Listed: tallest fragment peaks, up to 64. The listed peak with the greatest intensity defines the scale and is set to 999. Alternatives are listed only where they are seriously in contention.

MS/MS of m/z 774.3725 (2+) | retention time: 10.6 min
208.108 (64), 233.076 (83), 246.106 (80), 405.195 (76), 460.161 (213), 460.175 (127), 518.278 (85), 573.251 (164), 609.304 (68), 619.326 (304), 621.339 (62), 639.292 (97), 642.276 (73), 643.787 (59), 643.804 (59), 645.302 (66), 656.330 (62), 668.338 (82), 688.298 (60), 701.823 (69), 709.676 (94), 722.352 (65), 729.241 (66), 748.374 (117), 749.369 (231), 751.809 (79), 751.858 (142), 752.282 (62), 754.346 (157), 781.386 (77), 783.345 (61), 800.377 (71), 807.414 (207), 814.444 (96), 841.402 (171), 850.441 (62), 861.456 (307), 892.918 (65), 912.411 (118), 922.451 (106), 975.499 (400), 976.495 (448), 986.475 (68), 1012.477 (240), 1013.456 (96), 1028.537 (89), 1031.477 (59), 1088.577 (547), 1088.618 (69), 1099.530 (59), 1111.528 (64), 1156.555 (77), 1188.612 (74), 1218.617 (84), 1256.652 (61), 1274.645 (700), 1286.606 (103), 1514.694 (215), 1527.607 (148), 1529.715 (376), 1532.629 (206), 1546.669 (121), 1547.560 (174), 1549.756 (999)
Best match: [+57.0215]-SEGELNLETLEEK
P(correct): 50%
Alternatives: SE[+57.0215]GELNLETLEEK (20%)
Neutral mass: 1546.730 Da
Annotation under the best match: 246.11 (a2) | 405.20 (y3) | 460.16 (b4) | 518.28 (y4) | 573.25 (b5) | 619.33 (y5) | 748.37 (y6) | 783.35 (b7-NH3) | 800.38 (b7) | 861.46 (y7) | 975.50 (y8) | 976.50 (y8 isotope) | 1013.46 (b9-NH3) | 1088.58 (y9) | 1256.65 (y11-H2O) | 1274.65 (y11)

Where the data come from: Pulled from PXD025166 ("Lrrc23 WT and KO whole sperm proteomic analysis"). The sample was taken from Mus musculus. Sample conditions: material: sperm; genotype: wild type; extract: urea lysate, trypsin digest. Cleaved with trypsin. Instrument of acquisition: timsTOF Pro.